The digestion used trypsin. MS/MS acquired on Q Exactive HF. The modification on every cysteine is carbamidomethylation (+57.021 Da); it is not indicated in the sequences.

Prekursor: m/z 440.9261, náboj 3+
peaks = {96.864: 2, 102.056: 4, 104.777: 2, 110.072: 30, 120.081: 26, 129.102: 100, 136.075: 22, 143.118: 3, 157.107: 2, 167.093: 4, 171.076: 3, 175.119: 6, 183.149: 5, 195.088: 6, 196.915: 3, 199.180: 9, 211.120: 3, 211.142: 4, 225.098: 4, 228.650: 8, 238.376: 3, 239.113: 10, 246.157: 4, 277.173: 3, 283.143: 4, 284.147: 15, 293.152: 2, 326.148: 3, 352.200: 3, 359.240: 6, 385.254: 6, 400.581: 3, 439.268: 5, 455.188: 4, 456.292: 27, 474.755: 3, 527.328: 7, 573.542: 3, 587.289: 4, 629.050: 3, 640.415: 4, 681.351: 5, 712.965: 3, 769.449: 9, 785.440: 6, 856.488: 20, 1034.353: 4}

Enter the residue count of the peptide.
It contains 12 residues.

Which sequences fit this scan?
- ILTHSELAPLRA (99%)

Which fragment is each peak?
102.056 → immonium E
110.072 → immonium H
199.180 → a2
228.650 → y4^2+
246.157 → y2
326.148 → int. THS
352.200 → int. LTH
359.240 → y3
439.268 → y4-NH3
455.188 → int. THSE
456.292 → y4
527.328 → y5
640.415 → y6
681.351 → b6
769.449 → y7
856.488 → y8

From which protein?
SPARC-like protein 1 (Sparcl1, P24054, Rattus norvegicus), residues 577 to 588.

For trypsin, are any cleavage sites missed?
Uncut after R11; total 1.